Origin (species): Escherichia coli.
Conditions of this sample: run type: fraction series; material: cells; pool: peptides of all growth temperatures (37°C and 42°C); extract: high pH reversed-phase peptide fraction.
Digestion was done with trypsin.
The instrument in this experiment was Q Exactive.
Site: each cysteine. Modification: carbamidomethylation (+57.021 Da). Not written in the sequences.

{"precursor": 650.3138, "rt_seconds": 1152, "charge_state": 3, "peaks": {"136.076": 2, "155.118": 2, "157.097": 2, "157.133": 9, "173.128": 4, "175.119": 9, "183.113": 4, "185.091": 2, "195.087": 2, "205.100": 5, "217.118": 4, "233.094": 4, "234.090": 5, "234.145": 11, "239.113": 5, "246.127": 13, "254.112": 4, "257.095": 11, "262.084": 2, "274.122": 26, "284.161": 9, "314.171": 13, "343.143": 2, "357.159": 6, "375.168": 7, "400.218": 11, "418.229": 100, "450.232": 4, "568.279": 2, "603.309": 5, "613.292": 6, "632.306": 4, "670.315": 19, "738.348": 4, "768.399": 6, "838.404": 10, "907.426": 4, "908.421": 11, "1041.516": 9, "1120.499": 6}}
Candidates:
1. LCTVAQRPDTHGYSTSR	almost certain
PTMs: only the fixed ones
Molecular formula: C80H129N27O28S
Precursor mass error: -1.3 ppm
Matched intensity: 40%
Backbone bonds with an ion: 9 of 16
Source protein: Glutamate-pyruvate aminotransferase AlaC (alaC, P77434)
Location: 58-74
Protein's organism: Escherichia coli
Residues whose order the peaks leave open: L1-C2, A5-R7, P8-D9, T10-H11, S14-S16
Peak annotations:
Imm-Y	136.076
y1	175.119
a2	246.127
b2	274.122
b3-H2O	357.159
b3	375.168
int. TVAQ	400.218
y4	450.232
y5	613.292
y6	670.315
y13^2	738.348
y15^2	838.404
y8	908.421
b9	1041.516
y10	1120.499